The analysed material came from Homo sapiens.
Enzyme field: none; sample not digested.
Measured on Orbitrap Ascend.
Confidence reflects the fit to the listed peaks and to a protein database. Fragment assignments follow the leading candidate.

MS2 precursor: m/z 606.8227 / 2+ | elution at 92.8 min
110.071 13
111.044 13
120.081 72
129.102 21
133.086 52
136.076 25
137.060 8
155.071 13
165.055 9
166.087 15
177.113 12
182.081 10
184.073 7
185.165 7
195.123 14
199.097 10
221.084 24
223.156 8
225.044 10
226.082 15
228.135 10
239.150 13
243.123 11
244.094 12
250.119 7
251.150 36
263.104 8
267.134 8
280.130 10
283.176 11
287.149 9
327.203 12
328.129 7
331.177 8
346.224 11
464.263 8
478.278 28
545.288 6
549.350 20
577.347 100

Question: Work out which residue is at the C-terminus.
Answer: Phenylalanine (F)

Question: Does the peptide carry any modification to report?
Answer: Negative.

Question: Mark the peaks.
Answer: 166.087 -> y1, 280.130 -> y2, 251.150 -> b2, 478.278 -> b4, 577.347 -> b5, 263.104 -> y2-NH3, 346.224 -> b3-H2O, 223.156 -> a2, 549.350 -> a5, 226.082 -> internal NE-H2O, 228.135 -> internal LN, 244.094 -> internal NE, 327.203 -> internal LNV, 110.071 -> Imm-H, 120.081 -> Imm-F

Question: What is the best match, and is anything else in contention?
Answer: HLLNVINENF
Reliability: very strong, 99%
Also possible: n/a

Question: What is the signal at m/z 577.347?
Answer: Ion b5 is the peak at m/z 577.347: the first 5 residues (HLLNV), charge 1+.

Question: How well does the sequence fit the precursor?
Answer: The m/z calculates to 606.8222, so the error is +0.8 ppm.